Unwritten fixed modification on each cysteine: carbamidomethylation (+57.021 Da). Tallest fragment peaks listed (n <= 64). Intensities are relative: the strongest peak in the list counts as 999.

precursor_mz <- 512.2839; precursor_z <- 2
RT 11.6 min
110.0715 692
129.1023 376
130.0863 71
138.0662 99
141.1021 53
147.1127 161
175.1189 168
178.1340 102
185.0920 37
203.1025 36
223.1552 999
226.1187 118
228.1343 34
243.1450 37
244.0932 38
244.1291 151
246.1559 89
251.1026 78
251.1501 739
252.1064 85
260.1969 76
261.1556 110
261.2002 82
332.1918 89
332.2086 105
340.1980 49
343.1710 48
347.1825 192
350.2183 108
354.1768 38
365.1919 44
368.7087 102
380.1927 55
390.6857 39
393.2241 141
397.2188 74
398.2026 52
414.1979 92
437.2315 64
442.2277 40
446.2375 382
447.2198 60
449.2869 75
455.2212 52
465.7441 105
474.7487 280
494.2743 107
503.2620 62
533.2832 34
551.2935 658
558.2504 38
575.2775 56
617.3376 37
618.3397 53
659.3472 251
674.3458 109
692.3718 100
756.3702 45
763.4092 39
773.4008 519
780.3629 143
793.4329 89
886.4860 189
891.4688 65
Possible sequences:
* HIVVQDANK, probability 0.99
Modified residues: none
Elemental formula: C44H74N14O14
Precursor error: +2.3 ppm
Intensity explained: 46%
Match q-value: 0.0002
Species: Phaffia rhodozyma
Peak annotations:
| m/z | ion |
|---|---|
| 147.11 | y_1 |
| 261.16 | y_2 |
| 332.19 | y_3 |
| 447.22 | y_4 |
| 575.28 | y_5 |
| 674.35 | y_6 |
| 251.15 | b_2 |
| 350.22 | b_3 |
| 449.29 | b_4 |
| 692.37 | b_6 |
| 763.41 | b_7 |
| 129.10 | y_1-H2O |
| 130.09 | y_1-NH3 |
| 243.15 | y_2-H2O |
| 244.13 | y_2-NH3 |
| 558.25 | y_5-NH3 |
| 332.21 | b_3-H2O |
| 223.16 | a_2 |
| 228.13 | int VQ |
| 244.09 | int QD |
| 414.20 | int VQDA |
| 442.23 | int VVQD |
| 110.07 | imm H |

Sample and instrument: The sample was obtained from Phaffia rhodozyma. Proteolysis was carried out with trypsin. These are HCD spectra acquired on Q Exactive HF-X.